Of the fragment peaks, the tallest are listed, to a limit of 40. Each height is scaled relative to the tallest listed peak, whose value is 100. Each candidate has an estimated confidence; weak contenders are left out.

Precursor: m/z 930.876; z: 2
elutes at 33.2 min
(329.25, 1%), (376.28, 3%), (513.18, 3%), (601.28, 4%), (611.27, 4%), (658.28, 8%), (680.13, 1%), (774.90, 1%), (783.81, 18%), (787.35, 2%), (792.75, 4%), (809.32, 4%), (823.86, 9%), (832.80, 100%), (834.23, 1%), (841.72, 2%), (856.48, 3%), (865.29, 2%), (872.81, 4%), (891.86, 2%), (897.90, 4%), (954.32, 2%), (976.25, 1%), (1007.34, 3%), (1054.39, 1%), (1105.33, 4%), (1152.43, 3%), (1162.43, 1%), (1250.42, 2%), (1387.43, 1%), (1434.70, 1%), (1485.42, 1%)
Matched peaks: y1 = 376.28 | y3 = 601.28 | y4 = 658.28 | y5 = 787.35 | y6 = 954.32 | y8 = 1250.42 | b1 = 329.25 | b3 = 611.27 | b10 = 1485.42 | y6-H3PO4 = 856.48 | y8-H3PO4 = 1152.43 | b3-H3PO4 = 513.18 | b4-H3PO4 = 680.13 | b5-H3PO4 = 809.32 | b6-H3PO4 = 976.25 | b7-H3PO4 = 1105.33 | b8-H3PO4 = 1162.43 | b10-H3PO4 = 1387.43
Rank 1: [TMT6plex]-VS[Phospho]DS[Phospho]ES[Phospho]EGPQK[TMT6plex]
Confidence in the match: almost certain, 98%
Modifications: a TMT 6/10/11-plex tag on the N-terminus, phosphorylation on S2, phosphorylation on S4, phosphorylation on S6 and a TMT 6/10/11-plex tag on K11; Chemical formula: C62[13C]8H118N15[15N]2O35P3; Matched intensity: 25%; Backbone bonds with an ion: 7 of 10; Protein match: Protein IWS1 homolog (IWS1, Q96ST2); Taxon: Homo sapiens; Observed mass: 1859.737 Da

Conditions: Sample organism: Homo sapiens. The sample was digested using trypsin. Instrument: Orbitrap Fusion Lumos (fragmentation by CID). Fragment m/z values are accurate only to about 0.5.